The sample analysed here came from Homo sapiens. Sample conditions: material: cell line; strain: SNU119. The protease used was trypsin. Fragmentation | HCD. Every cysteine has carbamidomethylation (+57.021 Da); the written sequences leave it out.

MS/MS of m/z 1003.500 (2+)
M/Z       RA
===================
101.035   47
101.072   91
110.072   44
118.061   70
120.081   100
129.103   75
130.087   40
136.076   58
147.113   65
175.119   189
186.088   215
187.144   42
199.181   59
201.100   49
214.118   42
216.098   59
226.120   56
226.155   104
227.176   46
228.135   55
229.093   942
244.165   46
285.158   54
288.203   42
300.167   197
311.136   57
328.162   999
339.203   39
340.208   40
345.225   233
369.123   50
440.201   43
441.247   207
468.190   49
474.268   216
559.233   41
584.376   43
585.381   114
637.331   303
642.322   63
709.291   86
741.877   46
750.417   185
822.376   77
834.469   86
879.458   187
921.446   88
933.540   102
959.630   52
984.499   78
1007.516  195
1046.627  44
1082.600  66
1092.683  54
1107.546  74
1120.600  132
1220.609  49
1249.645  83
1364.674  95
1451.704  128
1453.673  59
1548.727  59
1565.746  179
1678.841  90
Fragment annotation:
328.162  b3
229.093  b2
637.331  y5
345.225  y3
474.268  y4
441.247  b4
300.167  a3
1007.516  y8
175.119  y1
879.458  y7
750.417  y6
1565.746  y13
1120.600  y9
1451.704  y12
1364.674  y11
101.072  imm Q
1678.841  y14
1249.645  y10
642.322  b6
1548.727  y13-NH3
136.076  imm Y
311.136  b3-NH3
228.135  internal QV
201.100  a2
101.035  b1
288.203  y2
Putative peptide: [+43.0058]-GQVLNSDELQELYEGLR
Assignment confidence: 99%
Next best: nothing close
Chemical formula: C85H136N24O32
Share of listed intensity explained: 67%
Backbone bonds with an ion: 16 of 16
Organism: Homo sapiens
Order not shown by the fragments: none